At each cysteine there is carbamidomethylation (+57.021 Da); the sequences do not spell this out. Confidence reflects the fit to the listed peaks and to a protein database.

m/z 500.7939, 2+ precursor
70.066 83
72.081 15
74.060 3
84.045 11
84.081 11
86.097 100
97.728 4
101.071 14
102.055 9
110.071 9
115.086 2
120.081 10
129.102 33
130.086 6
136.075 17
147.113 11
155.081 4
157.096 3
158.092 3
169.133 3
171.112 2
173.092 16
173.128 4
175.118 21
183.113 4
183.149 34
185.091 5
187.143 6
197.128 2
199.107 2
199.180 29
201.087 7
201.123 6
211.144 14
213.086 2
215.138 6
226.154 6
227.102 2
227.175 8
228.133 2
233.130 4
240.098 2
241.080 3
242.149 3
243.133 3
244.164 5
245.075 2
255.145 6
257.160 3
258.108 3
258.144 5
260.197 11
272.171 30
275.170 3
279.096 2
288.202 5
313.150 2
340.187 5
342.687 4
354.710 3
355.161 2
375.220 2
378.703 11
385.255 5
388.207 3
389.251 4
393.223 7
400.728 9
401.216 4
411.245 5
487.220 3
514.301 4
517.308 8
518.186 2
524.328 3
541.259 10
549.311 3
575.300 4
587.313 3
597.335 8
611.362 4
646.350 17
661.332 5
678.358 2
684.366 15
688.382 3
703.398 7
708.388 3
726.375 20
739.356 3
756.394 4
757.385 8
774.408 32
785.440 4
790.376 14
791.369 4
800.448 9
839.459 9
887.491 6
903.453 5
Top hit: LLQEQTLR
Reliability: confident, 99%
Next best: none
Elemental formula: C43H77N13O14; Precursor error: +1.9 ppm; Share of listed intensity explained: 32%; Bond coverage: 7 of 7; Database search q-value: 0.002; Protein's organism: Mus musculus; Observed mass: 999.573 Da; Stretches of unproven order: none
Matched peaks:
imm T: 74.060
imm E-H2O: 84.045
imm L/I: 86.097
imm Q: 101.071
imm E: 102.055
y1-NH3: 158.092
y1: 175.118
a2: 199.180
b2: 227.175
y2: 288.202
y6-H2O++: 378.703
y3: 389.251
y4: 517.308
y5: 646.350
y6-H2O: 756.394
y6-NH3: 757.385
y6: 774.408
y7: 887.491

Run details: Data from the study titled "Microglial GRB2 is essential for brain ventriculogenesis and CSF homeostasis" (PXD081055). Source species: Mus musculus. The sample: material: whole brain; genotype: microglia-specific Grb2 knockout (Cx3cr1-Cre Grb2 fl/fl); health: hydrocephalus. The protease used was trypsin. Instrument: Q Exactive Plus, HCD.